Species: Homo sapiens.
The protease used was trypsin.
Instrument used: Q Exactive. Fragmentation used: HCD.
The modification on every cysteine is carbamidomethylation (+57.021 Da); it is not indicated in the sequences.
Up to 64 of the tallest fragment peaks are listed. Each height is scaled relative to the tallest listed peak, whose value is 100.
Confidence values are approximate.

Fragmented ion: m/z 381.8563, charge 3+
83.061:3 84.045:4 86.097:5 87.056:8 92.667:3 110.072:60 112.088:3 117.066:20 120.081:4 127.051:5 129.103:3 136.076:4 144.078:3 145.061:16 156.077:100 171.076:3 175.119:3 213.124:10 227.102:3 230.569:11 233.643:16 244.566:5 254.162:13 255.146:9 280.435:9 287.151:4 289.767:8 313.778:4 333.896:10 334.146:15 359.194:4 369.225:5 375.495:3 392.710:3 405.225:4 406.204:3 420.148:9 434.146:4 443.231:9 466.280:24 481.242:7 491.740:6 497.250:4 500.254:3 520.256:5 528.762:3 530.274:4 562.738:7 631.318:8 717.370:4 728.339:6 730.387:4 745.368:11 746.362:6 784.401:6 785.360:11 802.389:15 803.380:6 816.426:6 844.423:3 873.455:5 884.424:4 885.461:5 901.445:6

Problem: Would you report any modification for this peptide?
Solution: No, there is none to report.

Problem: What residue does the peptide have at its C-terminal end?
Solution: Histidine, symbol H.

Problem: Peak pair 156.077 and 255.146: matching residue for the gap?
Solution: The step is 99.069; valine (V) has residue mass 99.068 and matches it.

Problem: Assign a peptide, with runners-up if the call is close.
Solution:
  SGNTFRPEVH: firm

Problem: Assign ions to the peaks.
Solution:
156.077,y1
110.072,imm(H)
117.066,a2
145.061,b2
254.162,int RP
255.146,y2
443.231,y7^2+
87.056,imm(N)
481.242,y4
491.740,y8-17^2+
520.256,y9-17^2+
127.051,b2-18
885.461,y7
120.081,imm(F)
530.274,int FRPE
84.045,imm(E-18)
405.225,int TFR
528.762,y9^2+
227.102,int PE
392.710,y6^2+
500.254,y8^2+
112.088,imm(R-17)

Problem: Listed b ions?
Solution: b2.